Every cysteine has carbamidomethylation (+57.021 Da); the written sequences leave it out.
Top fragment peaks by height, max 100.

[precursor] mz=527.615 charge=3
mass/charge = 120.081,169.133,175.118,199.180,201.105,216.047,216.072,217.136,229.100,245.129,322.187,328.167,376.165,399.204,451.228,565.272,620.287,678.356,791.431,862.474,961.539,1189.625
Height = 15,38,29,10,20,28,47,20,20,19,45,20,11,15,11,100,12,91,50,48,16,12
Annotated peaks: 175.118 [y1 +R], 322.187 [y2 +F], 451.228 [y3 +E], 565.272 [y4 +N], 678.356 [y5 +L], 791.431 [y6 +L], 862.474 [y7 +A], 961.539 [y8 +V], 1189.625 [y10 +PM], 245.129 [b2 +IM], 620.287 [b5 +FPM], 217.136 [a2], 201.105 [int(PM-CO)], 229.100 [int(PM)], 328.167 [int(PMV)], 376.165 [int(MFP)], 399.204 [int(PMVA)], 120.081 [imm(F)]
Matches:
1. IMFPMVALLNEFR [near certain]
PTMs: none
Chemical formula: C74H117N17O17S2
Calculated monoisotopic mass: 1579.8255 Da
Explained intensity: 82%
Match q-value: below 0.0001
Species: Streptococcus mutans

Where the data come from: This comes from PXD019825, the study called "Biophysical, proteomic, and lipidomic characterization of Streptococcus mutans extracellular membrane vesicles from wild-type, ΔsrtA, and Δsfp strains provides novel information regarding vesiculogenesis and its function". Sample origin: Streptococcus mutans serotype C. Recorded for this sample: material: cytoplasmic membrane; medium: Terleckyj defined medium; genotype: srtA deletion. Protease used: trypsin. Spectra were acquired on Q Exactive HF.